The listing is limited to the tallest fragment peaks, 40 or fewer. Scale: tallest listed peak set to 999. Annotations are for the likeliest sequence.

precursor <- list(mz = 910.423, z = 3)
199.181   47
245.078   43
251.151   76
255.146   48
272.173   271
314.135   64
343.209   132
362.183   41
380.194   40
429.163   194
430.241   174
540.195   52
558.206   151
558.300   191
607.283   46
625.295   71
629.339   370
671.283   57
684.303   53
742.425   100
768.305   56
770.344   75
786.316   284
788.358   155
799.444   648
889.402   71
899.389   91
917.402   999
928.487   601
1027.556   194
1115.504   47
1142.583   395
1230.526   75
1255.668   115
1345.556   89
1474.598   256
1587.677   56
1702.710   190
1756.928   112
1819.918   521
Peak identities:
ion	m/z
y2	272.173
y3	343.209
y4	430.241
y5	558.300
y6	629.339
y7	742.425
y8	799.444
y9	928.487
y10	1027.556
y11	1142.583
y12	1255.668
b2	251.151
b3	380.194
b6	625.295
b7	788.358
b8	917.402
b10	1115.504
b11	1230.526
b12	1345.556
b13	1474.598
b14	1587.677
b15	1702.710
y2-NH3	255.146
b3-H2O	362.183
b6-H2O	607.283
b7-H2O	770.344
b8-H2O	899.389
a8	889.402
DE internal	245.078
PTD internal	314.135
PTDD internal	429.163
PTDDE internal	558.206
Interpretation: HLETGSYEPTDDELDVEGLAQSAPR - secure
Modified residues: none | Monoisotopic mass: 2728.2464 Da | Share of listed intensity explained: 84% | Bonds covered: 19 of 24 | From protein: Vitamin B12-dependent ribonucleotide reductase (nrdJ, A0ABY3YX39) | Location: 862-886 | Order not fixed by the main ion series: H1-L2, T4-S6, P9-T10, P24-R25

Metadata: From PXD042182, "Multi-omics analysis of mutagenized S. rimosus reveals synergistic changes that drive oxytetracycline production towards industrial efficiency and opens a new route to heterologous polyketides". Organism: Streptomyces rimosus subsp. rimosus. Digestion: trypsin. The spectra were recorded on Q Exactive HF. Fragments with a clear isotope pattern were recalculated as singly charged ions.